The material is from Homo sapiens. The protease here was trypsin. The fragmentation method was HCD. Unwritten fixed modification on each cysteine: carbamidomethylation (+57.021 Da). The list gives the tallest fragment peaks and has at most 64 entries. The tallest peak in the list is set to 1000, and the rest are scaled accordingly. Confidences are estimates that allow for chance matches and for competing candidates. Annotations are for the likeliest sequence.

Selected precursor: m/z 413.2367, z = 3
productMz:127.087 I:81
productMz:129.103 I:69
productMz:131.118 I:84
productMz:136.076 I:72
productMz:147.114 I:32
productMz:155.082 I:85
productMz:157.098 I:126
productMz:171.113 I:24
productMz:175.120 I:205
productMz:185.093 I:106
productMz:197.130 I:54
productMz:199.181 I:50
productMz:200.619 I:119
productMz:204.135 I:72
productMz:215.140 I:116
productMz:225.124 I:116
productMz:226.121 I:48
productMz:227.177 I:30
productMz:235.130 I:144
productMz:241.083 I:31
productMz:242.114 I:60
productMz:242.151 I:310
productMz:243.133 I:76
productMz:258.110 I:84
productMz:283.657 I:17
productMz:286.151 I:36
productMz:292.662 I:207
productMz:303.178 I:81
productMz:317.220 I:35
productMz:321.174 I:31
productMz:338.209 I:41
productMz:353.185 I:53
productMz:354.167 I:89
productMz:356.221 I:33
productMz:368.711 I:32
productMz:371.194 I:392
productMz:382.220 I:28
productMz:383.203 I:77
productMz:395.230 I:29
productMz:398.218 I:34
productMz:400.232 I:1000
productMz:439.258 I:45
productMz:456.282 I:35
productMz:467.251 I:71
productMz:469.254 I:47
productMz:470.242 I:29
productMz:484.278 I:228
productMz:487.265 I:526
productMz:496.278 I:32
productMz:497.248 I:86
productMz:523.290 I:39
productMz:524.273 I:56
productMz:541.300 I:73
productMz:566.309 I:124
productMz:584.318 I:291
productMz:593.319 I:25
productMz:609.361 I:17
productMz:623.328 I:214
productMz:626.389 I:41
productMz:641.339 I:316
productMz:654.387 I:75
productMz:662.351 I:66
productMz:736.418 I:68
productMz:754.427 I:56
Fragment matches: 400.232 [y3], 487.265 [y4], 371.194 [b3], 641.339 [y6], 242.151 [b2], 584.318 [y5], 484.278 [b4], 623.328 [y6-18], 292.662 [y5^2], 175.120 [y1], 235.130 [y4-18^2], 157.098 [int PS-28], 566.309 [y5-18], 200.619 [y3^2], 215.140 [int EL-28], 225.124 [b2-17], 185.093 [int PS], 354.167 [b3-17], 155.082 [int GP], 258.110 [int QE], 303.178 [y2], 127.087 [int GP-28], 383.203 [y3-17], 243.133 [int EL], 654.387 [b6], 467.251 [b4-17], 736.418 [y7-18], 242.114 [int GPS], 754.427 [y7], 353.185 [b3-18], 199.181 [int LL-28], 226.121 [int PQ], 469.254 [y4-18], 338.209 [int ELL-18], 626.389 [a6], 286.151 [y2-17], 456.282 [a4], 356.221 [int ELL], 368.711 [y7-18^2], 321.174 [y6^2], 227.177 [int LL], 470.242 [y4-17], 382.220 [y3-18], 171.113 [int LG], 283.657 [y5-18^2]
Peptide call: LQELLGPSPQR (confident, 99%)
Chemical formula: C54H92N16O17; Monoisotopic mass: 1236.6826 Da; Protein match: Zinc finger protein 263 (ZNF263, O14978); Position in protein: 171-181; Species: Homo sapiens; Observed mass: 1236.688 Da; Order not shown by the fragments: L1-Q2